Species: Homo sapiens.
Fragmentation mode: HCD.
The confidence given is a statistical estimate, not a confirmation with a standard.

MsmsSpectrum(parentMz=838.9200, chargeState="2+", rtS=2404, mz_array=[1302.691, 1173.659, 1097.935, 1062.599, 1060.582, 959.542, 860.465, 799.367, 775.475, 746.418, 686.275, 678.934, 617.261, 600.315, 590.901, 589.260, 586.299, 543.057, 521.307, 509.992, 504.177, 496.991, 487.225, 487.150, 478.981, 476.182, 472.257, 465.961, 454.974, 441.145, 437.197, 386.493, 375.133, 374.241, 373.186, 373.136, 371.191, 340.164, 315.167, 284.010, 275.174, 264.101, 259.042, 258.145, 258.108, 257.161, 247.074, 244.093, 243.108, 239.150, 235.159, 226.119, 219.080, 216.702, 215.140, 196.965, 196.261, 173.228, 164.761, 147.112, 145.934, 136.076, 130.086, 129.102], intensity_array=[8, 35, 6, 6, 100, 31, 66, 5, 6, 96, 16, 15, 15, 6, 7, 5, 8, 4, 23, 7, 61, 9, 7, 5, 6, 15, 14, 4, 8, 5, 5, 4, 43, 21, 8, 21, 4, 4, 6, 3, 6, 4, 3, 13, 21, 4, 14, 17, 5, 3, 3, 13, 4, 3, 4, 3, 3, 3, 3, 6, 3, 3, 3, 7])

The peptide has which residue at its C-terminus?
Lysine [K].

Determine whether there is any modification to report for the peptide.
Negative.

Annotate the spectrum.
| m/z | ion |
|---|---|
| 129.102 | y1-H2O |
| 130.086 | y1-NH3 |
| 147.112 | y1 |
| 215.140 | IT internal |
| 219.080 | a2 |
| 226.119 | PQ internal |
| 244.093 | DQ internal |
| 247.074 | b2 |
| 257.161 | y2-H2O |
| 258.108 | QE internal |
| 258.145 | y2-NH3 |
| 275.174 | y2 |
| 315.167 | TVN internal |
| 340.164 | NPQ internal |
| 371.191 | QEI internal |
| 373.136 | DQE internal |
| 373.186 | PQF internal |
| 374.241 | y3 |
| 375.133 | b3 |
| 472.257 | PQFV internal |
| 476.182 | a4 |
| 487.150 | b4-NH3 |
| 504.177 | b4 |
| 521.307 | y4 |
| 600.315 | PQFVQ internal |
| 617.261 | b5 |
| 746.418 | y6 |
| 799.367 | b7-H2O |
| 860.465 | y7 |
| 959.542 | y8 |
| 1060.582 | y9 |
| 1173.659 | y10 |
| 1302.691 | y11 |

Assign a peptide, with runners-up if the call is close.
MDQEITVNPQFVQK
Estimated confidence: 0.99

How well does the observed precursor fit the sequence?
The calculated m/z is 838.9193, so the error is +0.9 ppm.